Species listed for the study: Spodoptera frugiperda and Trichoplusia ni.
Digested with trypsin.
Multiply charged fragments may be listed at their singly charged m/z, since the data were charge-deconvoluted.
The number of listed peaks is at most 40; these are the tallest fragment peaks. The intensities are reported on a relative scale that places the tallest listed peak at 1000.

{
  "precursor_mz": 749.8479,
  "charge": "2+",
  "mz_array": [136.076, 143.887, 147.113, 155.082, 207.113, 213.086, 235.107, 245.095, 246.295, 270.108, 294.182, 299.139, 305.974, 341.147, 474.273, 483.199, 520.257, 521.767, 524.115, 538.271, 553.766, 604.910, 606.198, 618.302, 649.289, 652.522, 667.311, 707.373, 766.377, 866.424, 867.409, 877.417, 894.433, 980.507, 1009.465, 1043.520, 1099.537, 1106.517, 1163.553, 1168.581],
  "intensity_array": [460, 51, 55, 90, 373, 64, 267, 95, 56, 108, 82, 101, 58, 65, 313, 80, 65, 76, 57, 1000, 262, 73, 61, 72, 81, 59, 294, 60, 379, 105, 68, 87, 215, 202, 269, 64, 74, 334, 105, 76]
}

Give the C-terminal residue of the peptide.
Lysine, i.e. K.

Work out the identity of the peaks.
147.113 → y1 +K
294.182 → y2 +F
538.271 → y4 +PM[Oxidation]
667.311 → y5 +E
766.377 → y6 +V
894.433 → y7 +Q
1009.465 → y8 +D
1106.517 → y9 +P
553.766 → y9²⁺
1163.553 → y10 +G
235.107 → b2 +YA
474.273 → y4-CH4SO
520.257 → y4-H2O
877.417 → y7-NH3
521.767 → y9-CH4SO²⁺
1099.537 → y10-CH4SO
207.113 → a2
155.082 → internal GP
213.086 → internal PD
245.095 → internal PM[Oxidation]
270.108 → internal GPD
341.147 → internal PDQ
136.076 → Y immonium

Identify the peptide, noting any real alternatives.
YATGPDQVEPM[Oxidation]FK, 99%

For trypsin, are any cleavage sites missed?
The peptide contains none.

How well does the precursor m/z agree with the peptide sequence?
Since the calculated m/z is 749.8478, the error works out to +0.2 ppm.

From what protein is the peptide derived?
Protein argonaute-1 (LOC118278456, A0A0K0K6W5, Spodoptera frugiperda), residues 546 to 558 (other genes whose proteins hold it: 1).